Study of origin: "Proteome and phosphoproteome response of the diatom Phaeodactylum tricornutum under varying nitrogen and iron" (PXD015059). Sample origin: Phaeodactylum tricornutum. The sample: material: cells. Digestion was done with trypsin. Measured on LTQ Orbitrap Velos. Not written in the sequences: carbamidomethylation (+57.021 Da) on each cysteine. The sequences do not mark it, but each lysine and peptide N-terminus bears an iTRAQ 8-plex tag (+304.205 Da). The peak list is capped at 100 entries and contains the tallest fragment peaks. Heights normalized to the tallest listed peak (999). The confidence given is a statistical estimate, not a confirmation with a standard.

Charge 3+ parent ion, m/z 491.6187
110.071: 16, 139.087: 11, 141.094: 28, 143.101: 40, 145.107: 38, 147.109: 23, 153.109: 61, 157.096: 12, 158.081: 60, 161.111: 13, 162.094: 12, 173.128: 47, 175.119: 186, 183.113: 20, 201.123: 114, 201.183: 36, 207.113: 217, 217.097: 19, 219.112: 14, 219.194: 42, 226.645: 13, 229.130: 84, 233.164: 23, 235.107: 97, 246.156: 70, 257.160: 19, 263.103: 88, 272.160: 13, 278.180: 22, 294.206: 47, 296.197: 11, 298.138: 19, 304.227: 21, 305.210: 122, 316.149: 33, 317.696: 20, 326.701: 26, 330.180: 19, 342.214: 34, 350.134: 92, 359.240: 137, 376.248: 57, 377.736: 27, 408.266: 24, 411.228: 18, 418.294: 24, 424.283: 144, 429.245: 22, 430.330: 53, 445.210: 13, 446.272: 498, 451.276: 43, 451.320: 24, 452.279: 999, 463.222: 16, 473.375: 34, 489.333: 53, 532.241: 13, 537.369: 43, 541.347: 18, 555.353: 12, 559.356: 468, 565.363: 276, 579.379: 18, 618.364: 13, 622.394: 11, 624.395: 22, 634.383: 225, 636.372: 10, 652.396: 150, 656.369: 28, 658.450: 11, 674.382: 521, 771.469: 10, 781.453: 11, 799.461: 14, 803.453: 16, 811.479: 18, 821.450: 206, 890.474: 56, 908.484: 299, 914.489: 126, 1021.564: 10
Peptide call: FISFDLSLAR
Reliability: secure, 99%
PTMs: only the fixed ones
Mass error: +0.1 ppm
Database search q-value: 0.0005
From protein: Histidine--tRNA ligase, cytoplasmic (PTTT1_LOCUS33023, A0A8J9T006)
Location: 262-271
Organism: Phaeodactylum tricornutum
What each peak is: y1 175.119; y2 246.156; y3 359.240; y4 446.272; y5 559.356; y6 674.382; y7 821.450; y7++ 411.228; y8 908.484; y9 1021.564; b1 452.279; b2 565.363; b3 652.396; b4 799.461; b5 914.489; y2-NH3 229.130; y3-NH3 342.214; y4-NH3 429.245; y5-H2O 541.347; y6-H2O 656.369; y8-H2O 890.474; b3-H2O 634.383; b4-H2O 781.453; a1 424.283; a2 537.369; a3 624.395; a4 771.469; internal IS-CO 173.128; internal IS-H2O 183.113; internal IS 201.123; internal SF-CO 207.113; internal SF-H2O 217.097; internal SF 235.107; internal FD 263.103; internal SLA 272.160; internal DLS-H2O 298.138; internal DLS 316.149; internal SFD 350.134; tag ion 305.210